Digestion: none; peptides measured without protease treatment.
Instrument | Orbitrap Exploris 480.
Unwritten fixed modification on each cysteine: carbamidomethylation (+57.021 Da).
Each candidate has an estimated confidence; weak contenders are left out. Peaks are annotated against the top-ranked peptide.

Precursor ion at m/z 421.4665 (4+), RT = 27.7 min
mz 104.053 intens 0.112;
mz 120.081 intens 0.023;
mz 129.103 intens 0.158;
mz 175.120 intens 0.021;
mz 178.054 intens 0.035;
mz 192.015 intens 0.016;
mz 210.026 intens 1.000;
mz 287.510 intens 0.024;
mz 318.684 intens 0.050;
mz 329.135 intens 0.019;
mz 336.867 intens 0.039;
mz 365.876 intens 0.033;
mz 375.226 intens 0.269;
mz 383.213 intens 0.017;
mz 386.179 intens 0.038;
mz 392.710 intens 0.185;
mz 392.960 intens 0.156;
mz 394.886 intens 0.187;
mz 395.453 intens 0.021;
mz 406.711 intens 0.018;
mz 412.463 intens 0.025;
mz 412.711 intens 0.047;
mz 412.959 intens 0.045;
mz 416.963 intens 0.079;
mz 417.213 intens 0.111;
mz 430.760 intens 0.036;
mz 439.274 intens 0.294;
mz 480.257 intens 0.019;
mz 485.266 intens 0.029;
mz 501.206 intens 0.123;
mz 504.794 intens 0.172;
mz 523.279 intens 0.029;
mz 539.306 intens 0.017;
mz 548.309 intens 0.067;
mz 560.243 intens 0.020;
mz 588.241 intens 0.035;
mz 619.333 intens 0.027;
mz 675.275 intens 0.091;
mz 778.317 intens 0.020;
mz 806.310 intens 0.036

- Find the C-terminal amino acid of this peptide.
  Arginine, written R.

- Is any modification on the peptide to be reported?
  Negative.

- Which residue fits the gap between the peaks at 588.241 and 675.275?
  Here the gap is 87.034, a match for serine (S) with its residue mass of 87.032.

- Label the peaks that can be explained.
  104.053: Imm-M | 120.081: Imm-F | 175.120: y1 | 318.684: y5++ | 329.135: b6-H2O++ | 336.867: y8+++ | 365.876: y9+++ | 375.226: y6++ | 386.179: b3 | 392.710: y13++++ | 392.960: y13++++ 13C | 394.886: y10+++ | 416.963: prec-H2O++++ | 417.213: prec-NH3++++ | 430.760: y7-NH3++ | 439.274: y7++ | 485.266: y12+++ | 501.206: b4 | 504.794: y8++ | 523.279: y13+++ | 539.306: y9-H2O++ | 548.309: y9++ | 560.243: a5 | 588.241: b5 | 619.333: y5-NH3 | 675.275: b6 | 778.317: a7 | 806.310: b7

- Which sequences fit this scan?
  DNRDSSMKLSFRAR - 99%